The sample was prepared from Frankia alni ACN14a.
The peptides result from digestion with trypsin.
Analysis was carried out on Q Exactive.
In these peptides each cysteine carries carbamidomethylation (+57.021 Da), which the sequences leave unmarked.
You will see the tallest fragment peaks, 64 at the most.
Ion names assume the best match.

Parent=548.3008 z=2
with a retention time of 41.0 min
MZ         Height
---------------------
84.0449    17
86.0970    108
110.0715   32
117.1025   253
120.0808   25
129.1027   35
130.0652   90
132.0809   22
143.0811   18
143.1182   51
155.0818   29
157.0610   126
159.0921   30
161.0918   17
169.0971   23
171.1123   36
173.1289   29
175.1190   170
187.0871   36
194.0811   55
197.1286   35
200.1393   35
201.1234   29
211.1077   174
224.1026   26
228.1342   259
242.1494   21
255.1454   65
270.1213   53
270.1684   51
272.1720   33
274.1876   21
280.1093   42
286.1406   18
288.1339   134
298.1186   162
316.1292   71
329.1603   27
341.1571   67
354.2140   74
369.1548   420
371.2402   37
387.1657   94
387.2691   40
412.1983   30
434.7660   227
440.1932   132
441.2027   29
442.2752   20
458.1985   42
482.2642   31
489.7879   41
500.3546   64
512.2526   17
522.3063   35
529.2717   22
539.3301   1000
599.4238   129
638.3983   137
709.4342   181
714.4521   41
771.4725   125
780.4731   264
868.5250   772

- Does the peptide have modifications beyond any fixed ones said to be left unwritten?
  The answer is no.

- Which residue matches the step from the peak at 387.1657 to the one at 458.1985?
  The match is alanine (A): gap 71.0328, residue mass 71.0371.

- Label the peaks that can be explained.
  imm. E-H2O = 84.04 | AA internal = 143.08 | AV-CO internal = 143.12 | imm. W = 159.09 | PA internal = 169.10 | AV internal = 171.11 | y1 = 175.12 | VP internal = 197.13 | AAV internal = 242.15 | y5++ = 270.17 | y2 = 274.19 | a2 = 288.13 | b2-H2O = 298.12 | b2 = 316.13 | WAA internal = 329.16 | y3-NH3 = 354.21 | b3-H2O = 369.15 | y3 = 371.24 | b3 = 387.17 | b4-H2O = 440.19 | y4 = 442.28 | b4 = 458.20 | y5-NH3 = 522.31 | y5 = 539.33 | y6 = 638.40 | y7 = 709.43 | y8 = 780.47

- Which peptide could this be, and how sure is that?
  1. EWAAVPAPVR (confidence 99%)
Probable second peptide in the scan: VQPGDVIIVR (2+, m/z 548.33): b2 = 228.13 | y3 = 387.27 | y4 = 500.35 | y5 = 599.42 | y6 = 714.45 | y7 = 771.47 | y8 = 868.53